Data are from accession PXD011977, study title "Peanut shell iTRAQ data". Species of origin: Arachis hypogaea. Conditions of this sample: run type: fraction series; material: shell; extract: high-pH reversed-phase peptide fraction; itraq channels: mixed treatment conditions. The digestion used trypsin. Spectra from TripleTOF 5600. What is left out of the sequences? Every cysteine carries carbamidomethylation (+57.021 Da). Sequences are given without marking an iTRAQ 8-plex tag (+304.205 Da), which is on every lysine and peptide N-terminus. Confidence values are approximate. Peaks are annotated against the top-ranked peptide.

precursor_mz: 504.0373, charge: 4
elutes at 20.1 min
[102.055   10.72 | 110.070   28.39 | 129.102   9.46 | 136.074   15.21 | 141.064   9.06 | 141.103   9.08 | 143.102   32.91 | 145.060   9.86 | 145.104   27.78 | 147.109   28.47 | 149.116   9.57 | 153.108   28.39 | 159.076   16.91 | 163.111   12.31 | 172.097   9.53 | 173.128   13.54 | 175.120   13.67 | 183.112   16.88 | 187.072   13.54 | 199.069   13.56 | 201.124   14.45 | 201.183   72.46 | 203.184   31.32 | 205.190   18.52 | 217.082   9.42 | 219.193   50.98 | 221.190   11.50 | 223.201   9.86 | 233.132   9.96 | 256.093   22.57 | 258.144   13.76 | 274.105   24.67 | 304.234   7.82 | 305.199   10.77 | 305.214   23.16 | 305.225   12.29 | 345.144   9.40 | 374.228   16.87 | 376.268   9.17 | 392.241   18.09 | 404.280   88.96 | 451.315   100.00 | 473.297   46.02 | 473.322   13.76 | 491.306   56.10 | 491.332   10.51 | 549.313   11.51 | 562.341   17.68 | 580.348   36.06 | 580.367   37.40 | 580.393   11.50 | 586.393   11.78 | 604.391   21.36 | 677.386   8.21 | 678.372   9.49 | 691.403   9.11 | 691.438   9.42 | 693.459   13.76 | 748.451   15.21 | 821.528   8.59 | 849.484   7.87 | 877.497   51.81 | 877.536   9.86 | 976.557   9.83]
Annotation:
451.315 y1
580.367 y2
404.280 b1
491.306 b2
604.391 b3
691.438 b4
748.451 b5
877.497 b6
976.557 b7
562.341 y2-H2O
374.228 y4-NH3++
473.297 b2-H2O
586.393 b3-H2O
258.144 int(LSG)
102.055 immonium E
305.214 whole tag
Best hit: VSLSGEVDTGAIEK, 99%
Molecular formula: C73[13C]14H149N21[15N]2O30 | Monoisotopic mass: 2012.1251 Da | Explained intensity: 40% | Bond coverage: 9 of 13 | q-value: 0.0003 | Protein: Mitochondrial outer membrane protein porin (Ahy_A03g010952, A0A445DP69) | Observed mass: 2012.120 Da